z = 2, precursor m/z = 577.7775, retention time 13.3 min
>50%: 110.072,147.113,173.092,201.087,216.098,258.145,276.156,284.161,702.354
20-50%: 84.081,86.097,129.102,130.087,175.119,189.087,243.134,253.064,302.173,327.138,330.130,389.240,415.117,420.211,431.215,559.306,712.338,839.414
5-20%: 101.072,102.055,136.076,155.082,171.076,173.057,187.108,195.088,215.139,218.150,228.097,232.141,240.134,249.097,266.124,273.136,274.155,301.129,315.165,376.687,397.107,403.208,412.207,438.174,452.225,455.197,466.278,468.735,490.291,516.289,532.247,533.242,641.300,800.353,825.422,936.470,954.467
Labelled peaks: 327.138 = y3 +HGN; 455.197 = y4 +Q; 641.300 = y5 +K(cm); 712.338 = y6 +A; 825.422 = y7 +L; 954.467 = y8 +E; 201.087 = b2 +AE; 330.130 = b3 +E; 173.057 = y2-NH3; 438.174 = y4-NH3; 468.735 = y8-H2O++; 173.092 = a2; 452.225 = internal-K(cm)QH; 86.097 = imm L/I; 101.072 = imm Q; 102.055 = imm E; 110.072 = imm H
Best match: AEELAK(cm)QHGN, 0.75

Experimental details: The study covers Caenorhabditis elegans and Homo sapiens. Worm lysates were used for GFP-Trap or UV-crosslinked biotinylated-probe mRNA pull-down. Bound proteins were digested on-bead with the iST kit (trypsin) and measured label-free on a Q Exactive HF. Digestion was done with trypsin. Instrument = Q Exactive HF; fragmentation = HCD.